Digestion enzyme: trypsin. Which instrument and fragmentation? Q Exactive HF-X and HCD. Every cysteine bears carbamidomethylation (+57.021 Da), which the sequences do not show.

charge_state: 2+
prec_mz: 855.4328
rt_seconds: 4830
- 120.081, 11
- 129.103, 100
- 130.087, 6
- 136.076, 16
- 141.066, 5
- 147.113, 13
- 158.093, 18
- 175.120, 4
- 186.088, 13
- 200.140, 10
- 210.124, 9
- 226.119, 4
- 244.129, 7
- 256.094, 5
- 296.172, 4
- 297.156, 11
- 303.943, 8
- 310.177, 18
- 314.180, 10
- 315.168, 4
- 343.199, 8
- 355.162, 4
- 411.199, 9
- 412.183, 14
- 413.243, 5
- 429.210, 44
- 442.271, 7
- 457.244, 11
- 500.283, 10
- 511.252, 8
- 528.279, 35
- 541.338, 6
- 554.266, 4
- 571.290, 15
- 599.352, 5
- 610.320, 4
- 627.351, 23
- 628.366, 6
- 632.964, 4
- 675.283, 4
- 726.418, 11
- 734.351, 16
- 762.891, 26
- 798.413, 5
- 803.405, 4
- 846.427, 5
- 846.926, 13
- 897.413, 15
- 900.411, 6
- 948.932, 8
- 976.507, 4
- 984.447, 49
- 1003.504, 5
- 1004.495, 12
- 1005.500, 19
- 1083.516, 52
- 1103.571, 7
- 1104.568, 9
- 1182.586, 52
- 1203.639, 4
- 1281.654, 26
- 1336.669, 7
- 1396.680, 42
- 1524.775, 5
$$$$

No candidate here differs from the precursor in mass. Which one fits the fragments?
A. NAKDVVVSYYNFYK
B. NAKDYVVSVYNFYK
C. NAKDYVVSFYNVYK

Best fit: A
The counts of b and y ions that match are 21 for A, 14 for B and 10 for C.

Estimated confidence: 99%
Peaks accounted for:
  147.113 y1
  310.177 y2
  457.244 y3
  571.290 y4
  734.351 y5
  897.413 y6
  984.447 y7
  1083.516 y8
  1182.586 y9
  1281.654 y10
  1396.680 y11
  1524.775 y12
  762.891 y12^2
  798.413 y13^2
  186.088 b2
  314.180 b3
  429.210 b4
  528.279 b5
  627.351 b6
  726.418 b7
  976.507 b9
  129.103 y1-H2O
  130.087 y1-NH3
  554.266 y4-NH3
  296.172 b3-H2O
  297.156 b3-NH3
  411.199 b4-H2O
  412.183 b4-NH3
  511.252 b5-NH3
  610.320 b6-NH3
  158.093 a2
  500.283 a5
  599.352 a6
  846.427 parent-H2O^2
  846.926 parent-NH3^2
  200.140 internal AK
  244.129 internal KD
  315.168 internal AKD
  343.199 internal KDV
  413.243 internal DVVV
  120.081 immonium F
  136.076 immonium Y